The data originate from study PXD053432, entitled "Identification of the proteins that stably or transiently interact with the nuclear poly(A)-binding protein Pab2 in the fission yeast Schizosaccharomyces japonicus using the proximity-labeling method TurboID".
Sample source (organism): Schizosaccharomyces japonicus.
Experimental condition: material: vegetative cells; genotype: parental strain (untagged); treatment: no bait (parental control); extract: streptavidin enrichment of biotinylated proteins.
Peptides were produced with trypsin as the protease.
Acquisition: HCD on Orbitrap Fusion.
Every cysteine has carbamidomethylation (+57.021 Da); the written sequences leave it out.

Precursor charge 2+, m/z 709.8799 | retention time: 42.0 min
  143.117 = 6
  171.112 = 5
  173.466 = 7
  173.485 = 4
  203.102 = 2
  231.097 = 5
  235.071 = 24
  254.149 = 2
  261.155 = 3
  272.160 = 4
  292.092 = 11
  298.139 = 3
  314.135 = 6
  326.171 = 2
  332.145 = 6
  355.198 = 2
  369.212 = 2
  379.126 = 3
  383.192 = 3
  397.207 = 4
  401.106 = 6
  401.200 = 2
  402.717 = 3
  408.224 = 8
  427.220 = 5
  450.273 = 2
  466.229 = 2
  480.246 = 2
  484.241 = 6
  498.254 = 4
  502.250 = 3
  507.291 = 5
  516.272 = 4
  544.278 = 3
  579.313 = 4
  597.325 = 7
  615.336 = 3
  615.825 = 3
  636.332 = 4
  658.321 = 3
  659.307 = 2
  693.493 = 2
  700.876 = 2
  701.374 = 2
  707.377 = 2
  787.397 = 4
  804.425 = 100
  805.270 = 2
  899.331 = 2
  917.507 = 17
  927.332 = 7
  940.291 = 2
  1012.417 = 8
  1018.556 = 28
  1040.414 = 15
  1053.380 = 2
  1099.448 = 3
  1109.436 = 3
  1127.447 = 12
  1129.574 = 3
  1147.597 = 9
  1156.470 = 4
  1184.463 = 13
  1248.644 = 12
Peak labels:
a2: 143.12
b2: 171.11
internal-TE-CO: 203.10
internal-TE: 231.10
b3-H2O: 254.15
y2: 261.16
b3: 272.16
internal-PAE: 298.14
internal-TET-H2O: 314.14
internal-TET: 332.15
b4-H2O: 383.19
internal-PAEV: 397.21
b4: 401.20
y7²⁺: 402.72
y3: 408.22
b5-H2O: 484.24
b5: 502.25
y4: 507.29
internal-PAEVF: 544.28
b6-H2O: 597.33
b6: 615.34
y11-H2O²⁺: 615.83
y5: 636.33
internal-PAEVFN: 658.32
p-H2O²⁺: 700.88
p-H2O²⁺ iso1: 701.37
y6: 707.38
y7-NH3: 787.40
y7: 804.43
y8: 917.51
y9: 1018.56
y10: 1147.60
y11: 1248.64
Top hit: AVTETLPAEVFNK [99%]
Modified residues: none | Theoretical neutral mass: 1417.7453 Da | Mass error: -0.0 ppm | Matched intensity: 63% | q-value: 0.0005 | Species: Schizosaccharomyces japonicus | Precursor neutral mass: 1417.745 Da | Stretches of unproven order: A1-V2, N12-K13